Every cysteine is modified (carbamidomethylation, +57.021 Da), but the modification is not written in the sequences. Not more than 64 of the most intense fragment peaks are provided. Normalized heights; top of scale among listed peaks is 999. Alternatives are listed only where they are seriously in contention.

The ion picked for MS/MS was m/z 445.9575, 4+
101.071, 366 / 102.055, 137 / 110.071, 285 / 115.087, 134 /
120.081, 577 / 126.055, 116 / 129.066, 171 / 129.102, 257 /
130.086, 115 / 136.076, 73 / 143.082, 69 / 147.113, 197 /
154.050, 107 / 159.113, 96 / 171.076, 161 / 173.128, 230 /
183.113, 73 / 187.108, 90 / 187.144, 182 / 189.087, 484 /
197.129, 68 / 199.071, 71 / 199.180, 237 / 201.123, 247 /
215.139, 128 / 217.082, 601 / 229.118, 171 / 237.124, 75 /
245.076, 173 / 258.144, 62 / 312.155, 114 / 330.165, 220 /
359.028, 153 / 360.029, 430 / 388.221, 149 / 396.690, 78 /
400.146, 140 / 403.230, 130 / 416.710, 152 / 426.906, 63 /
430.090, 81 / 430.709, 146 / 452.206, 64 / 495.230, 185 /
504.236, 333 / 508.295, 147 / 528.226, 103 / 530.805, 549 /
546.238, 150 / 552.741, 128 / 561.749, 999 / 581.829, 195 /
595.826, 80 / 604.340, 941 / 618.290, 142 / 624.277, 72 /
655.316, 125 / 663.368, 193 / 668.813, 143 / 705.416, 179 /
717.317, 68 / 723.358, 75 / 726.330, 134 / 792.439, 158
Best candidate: SELDTIDSQHRVHED
Posterior probability: 0.99
Elemental formula: C72H113N23O30
Calculated monoisotopic mass: 1779.8024 Da
Error: -0.8 ppm
Matched intensity: 41%
Bonds covered: 9 of 14
Source protein: Excitatory amino acid transporter 2 (SLC1A2, P43004)
Protein's organism: Homo sapiens
Precursor neutral mass: 1779.801 Da
Termini: one end was not made by the enzyme
Peaks accounted for: imm Q (101.071); imm E (102.055); imm H (110.071); a2 (189.087); b2-H2O (199.071); b2 (217.082); y2-H2O (245.076); b3-H2O (312.155); b3 (330.165); y6^2 (396.690); y3 (400.146); y7-NH3^2 (452.206); y8-H2O^2 (495.230); y8^2 (504.236); b5-H2O (528.226); b5 (546.238); y9-H2O^2 (552.741); y9^2 (561.749); y10^2 (618.290); y5 (655.316); y11^2 (668.813); y12-H2O^2 (717.317); y12^2 (726.330)

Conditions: Derived from Homo sapiens. Recorded for this sample: material: brain; extract: sarkosyl-insoluble fraction; method: label-free LC-MS/MS, Q Exactive Plus. Peptides were generated by digestion with trypsin. Tandem mass spectra were obtained by HCD.